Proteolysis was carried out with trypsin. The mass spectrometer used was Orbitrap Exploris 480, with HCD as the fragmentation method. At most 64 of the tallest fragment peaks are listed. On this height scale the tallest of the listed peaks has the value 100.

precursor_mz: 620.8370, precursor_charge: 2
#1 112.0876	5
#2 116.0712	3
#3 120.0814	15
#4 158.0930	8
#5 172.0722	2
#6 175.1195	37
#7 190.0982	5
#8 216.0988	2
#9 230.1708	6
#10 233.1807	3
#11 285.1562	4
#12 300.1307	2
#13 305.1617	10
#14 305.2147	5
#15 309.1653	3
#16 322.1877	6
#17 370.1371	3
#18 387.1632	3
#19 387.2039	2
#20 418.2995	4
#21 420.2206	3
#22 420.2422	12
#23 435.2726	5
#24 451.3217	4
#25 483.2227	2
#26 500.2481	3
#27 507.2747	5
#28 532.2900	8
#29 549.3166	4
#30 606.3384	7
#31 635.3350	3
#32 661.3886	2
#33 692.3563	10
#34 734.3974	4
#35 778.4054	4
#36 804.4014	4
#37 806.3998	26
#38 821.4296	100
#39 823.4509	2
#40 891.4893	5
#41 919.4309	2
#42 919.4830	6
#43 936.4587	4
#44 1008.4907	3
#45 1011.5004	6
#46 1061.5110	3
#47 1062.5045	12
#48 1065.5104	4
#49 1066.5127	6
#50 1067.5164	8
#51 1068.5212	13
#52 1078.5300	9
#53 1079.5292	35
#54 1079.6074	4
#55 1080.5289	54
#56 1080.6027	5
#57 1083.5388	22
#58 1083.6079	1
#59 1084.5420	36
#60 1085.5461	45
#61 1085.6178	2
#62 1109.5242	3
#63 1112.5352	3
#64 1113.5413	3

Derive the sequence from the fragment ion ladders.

Precursor at m/z 620.8370 and 2+, hence neutral mass 1239.659 Da.

The y series is read from the C-terminus and starts from water plus a proton (19.018):
y1 175.1195: +156.1017 = R
y2 322.1877: +147.0682 = F
y3 435.2726: +113.0849 = L/I
y4 549.3166: +114.0440 = N
y5 606.3384: +57.0218 = G
y6 734.3974: +128.0590 = Q
y7 821.4296: +87.0322 = S
Beyond the last y ion, up to the whole peptide (MH+): 419.24 = D with the terminal +304.21

From the N-terminus, the b series, with one proton (1.007) as its origin:
b1 420.2422: +419.2349 = D with the terminal +304.21
b2 507.2747: +87.0325 = S
b3 635.3350: +128.0603 = Q
b4 692.3563: +57.0213 = G
b5 806.3998: +114.0435 = N
b6 919.4830: +113.0832 = L/I
The gap from the last b ion to the whole peptide (MH+, less water) is 303.17, which corresponds to maybe F + R; order not shown

The matching sequence is (+304.21)-DSQGNLFR, which has a calculated mass of 1239.653 Da. The mass differences alone cannot distinguish L from I.

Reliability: confident
Ions assigned:
mz,ion
112.0876,Imm-R-NH3
120.0814,Imm-F
158.0930,y1-NH3
172.0722,internal GN
175.1195,y1
216.0988,internal SQ
285.1562,internal GNL
300.1307,internal QGN
305.1617,y2-NH3
305.2147,intact tag
322.1877,y2
387.1632,internal SQGN
420.2422,b1
435.2726,y3
507.2747,b2
532.2900,y4-NH3
549.3166,y4
606.3384,y5
635.3350,b3
692.3563,b4
734.3974,y6
778.4054,a5
804.4014,y7-NH3
806.3998,b5
821.4296,y7
891.4893,a6
919.4830,b6